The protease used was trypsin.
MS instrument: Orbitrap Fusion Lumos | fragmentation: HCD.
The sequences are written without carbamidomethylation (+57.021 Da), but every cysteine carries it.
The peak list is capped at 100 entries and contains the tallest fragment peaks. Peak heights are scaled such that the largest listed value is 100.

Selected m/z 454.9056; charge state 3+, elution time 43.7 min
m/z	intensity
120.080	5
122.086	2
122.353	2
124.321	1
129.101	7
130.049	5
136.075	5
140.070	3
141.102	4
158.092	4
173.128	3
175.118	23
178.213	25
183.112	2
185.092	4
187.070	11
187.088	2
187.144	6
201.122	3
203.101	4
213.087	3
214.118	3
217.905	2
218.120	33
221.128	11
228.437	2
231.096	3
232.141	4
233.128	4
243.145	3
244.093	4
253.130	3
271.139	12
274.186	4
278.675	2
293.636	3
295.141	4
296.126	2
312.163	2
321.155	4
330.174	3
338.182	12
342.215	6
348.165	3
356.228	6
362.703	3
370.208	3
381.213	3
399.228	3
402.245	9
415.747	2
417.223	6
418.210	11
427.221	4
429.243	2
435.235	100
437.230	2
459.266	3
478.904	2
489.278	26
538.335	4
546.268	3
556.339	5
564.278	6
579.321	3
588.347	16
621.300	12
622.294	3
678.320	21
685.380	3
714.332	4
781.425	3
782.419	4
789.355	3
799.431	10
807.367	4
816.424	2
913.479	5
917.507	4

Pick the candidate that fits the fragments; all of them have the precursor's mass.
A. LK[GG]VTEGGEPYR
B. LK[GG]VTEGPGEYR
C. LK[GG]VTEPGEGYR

Candidate A. b and y ions matched: 13 for A, 9 for B and 8 for C.

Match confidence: 99%
What each peak is:
175.12 → y1+
338.18 → y2+
435.24 → y3+
218.12 → y3++
564.28 → y4+
621.30 → y5+
678.32 → y6+
807.37 → y7+
356.23 → b2+
556.34 → b4+
278.68 → b4++
685.38 → b5+
799.43 → b7+
158.09 → y1-NH3+
321.16 → y2-NH3+
417.22 → y3-H2O+
418.21 → y3-NH3+
546.27 → y4-H2O+
789.36 → y7-H2O+
538.34 → b4-H2O+
362.70 → b6-H2O++
781.43 → b7-H2O+
173.13 → int. VT-CO
183.11 → int. VT-H2O
187.07 → int. EG
201.12 → int. VT
203.10 → int. TE-CO
213.09 → int. TE-H2O
231.10 → int. TE
244.09 → int. EGG
342.22 → int. K[GG]V
136.08 → Imm-Y